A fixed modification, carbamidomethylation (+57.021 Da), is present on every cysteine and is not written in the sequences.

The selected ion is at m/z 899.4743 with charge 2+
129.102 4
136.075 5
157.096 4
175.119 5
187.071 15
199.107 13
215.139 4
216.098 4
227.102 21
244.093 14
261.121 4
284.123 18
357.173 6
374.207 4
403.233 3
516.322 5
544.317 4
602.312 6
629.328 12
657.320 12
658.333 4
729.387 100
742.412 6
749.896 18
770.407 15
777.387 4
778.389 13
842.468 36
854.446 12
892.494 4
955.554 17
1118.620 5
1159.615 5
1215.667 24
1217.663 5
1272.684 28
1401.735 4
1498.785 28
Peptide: DALPEGPYLLPSGALER (secure)
Molecular formula: C81H128N20O26; Monoisotopic mass: 1796.9309 Da; Explained intensity: 73%; Bond coverage: 10 of 16; Source protein: Seizure 6-like protein (SEZ6L, A0A1D5R0V5); Protein's organism: Macaca mulatta; Observed mass: 1796.934 Da; Order not shown by the fragments: D1-A2, P11-E16
Fragment assignments:
- imm. Y, 136.08
- y1, 175.12
- b2, 187.07
- int(PE-CO), 199.11
- int(SGA), 216.10
- int(PE), 227.10
- int(PY), 261.12
- int(PEG), 284.12
- int(PYL), 374.21
- int(PEGPYL), 657.32
- y7, 729.39
- y14^2, 749.90
- y8, 842.47
- y9, 955.55
- y10, 1118.62
- y11, 1215.67
- y12, 1272.68
- y13, 1401.74
- y14, 1498.79

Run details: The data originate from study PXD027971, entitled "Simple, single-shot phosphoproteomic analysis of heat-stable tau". Species in the dataset: Macaca mulatta and Rattus norvegicus. The sample: material: dorsolateral prefrontal cortex; time: 7 years of age; age group: young; extract: heat-stable fraction, total lysate (unenriched). Peptides were generated by digestion with trypsin. Instrument = Q Exactive.